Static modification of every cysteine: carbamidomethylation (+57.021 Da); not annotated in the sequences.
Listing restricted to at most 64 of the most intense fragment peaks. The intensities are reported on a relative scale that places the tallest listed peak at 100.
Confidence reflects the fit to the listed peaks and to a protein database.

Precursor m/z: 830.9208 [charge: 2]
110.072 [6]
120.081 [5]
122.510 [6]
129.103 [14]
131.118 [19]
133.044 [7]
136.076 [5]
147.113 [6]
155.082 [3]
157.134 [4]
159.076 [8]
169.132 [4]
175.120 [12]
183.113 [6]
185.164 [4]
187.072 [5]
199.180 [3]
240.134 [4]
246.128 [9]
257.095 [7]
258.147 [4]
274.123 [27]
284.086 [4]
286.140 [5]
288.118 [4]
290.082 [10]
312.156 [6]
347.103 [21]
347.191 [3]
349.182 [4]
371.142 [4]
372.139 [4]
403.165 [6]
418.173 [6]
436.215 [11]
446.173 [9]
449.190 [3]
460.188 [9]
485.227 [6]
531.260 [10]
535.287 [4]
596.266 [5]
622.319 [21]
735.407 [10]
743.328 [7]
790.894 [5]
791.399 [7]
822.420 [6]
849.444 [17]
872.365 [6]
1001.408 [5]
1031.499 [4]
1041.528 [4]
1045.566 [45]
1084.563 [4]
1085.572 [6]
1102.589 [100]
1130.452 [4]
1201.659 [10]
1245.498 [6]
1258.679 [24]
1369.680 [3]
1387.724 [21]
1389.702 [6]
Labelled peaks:
imm. C(cam): 133.04
internal GP: 155.08
internal EG-CO: 159.08
y1: 175.12
internal EG: 187.07
a2: 246.13
b2: 274.12
internal EGV: 286.14
internal CE: 290.08
internal CEG: 347.10
y3: 349.18
b3: 403.17
y4: 436.22
internal CEGV: 446.17
b4: 460.19
y5: 535.29
y6: 622.32
y7: 735.41
y8: 849.44
y10: 1045.57
y11-NH3: 1085.57
y11: 1102.59
y12: 1201.66
y13: 1258.68
y14: 1387.72
Matches:
1) LCEGVGPVNISVSSSR, very high, 99%
Modified residues: only the fixed ones | Theoretical neutral mass: 1659.8250 Da | Mass error: +1.2 ppm | Intensity explained: 65% | Backbone bonds with an ion: 12 of 15 | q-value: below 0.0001 | Protein: Keratin, type II cuticular Hb4 (KRT84, Q9NSB2) | Position in protein: 476-491 | Precursor neutral mass: 1659.827 Da | Order taken from the database: L1-C2, P7-V8

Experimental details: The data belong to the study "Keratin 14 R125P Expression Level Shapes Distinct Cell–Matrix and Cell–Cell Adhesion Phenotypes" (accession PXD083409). The sample material stems from Homo sapiens. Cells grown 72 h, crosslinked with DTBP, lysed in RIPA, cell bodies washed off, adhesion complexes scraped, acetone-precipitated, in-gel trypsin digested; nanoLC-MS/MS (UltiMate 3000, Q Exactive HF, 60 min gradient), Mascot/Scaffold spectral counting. Sample details: material: integrin adhesion complexes from keratinocytes; time: 72 h culture; extract: DTBP-crosslinked integrin adhesion complex isolation, in-gel trypsin digestion. Proteins were cut into peptides with trypsin. The mass spectrometer was Q Exactive HF.